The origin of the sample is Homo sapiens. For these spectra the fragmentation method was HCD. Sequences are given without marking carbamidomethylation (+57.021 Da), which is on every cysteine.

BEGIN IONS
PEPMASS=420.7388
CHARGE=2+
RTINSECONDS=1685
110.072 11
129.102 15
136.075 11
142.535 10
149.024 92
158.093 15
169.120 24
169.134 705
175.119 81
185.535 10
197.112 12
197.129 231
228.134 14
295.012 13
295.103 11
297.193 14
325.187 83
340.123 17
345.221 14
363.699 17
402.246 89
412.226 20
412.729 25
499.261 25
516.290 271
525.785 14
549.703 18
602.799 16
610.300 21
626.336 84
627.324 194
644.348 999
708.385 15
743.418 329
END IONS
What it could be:
1. PVQNGGLR (99%)
Modifications: none; Chemical formula: C35H61N13O11; Theoretical neutral mass: 839.4613 Da; Mass error: +2.0 ppm; Share of listed intensity explained: 88%; Species: Homo sapiens; Observed mass: 839.463 Da
Annotated peaks: 158.093 (y1-NH3), 169.134 (a2), 175.119 (y1), 197.129 (b2), 228.134 (internal VQ), 297.193 (a3), 325.187 (b3), 345.221 (y3), 363.699 (y7-NH3(2+)), 402.246 (y4), 412.226 (precursor-NH3(2+)), 499.261 (y5-NH3), 516.290 (y5), 627.324 (y6-NH3), 644.348 (y6), 743.418 (y7)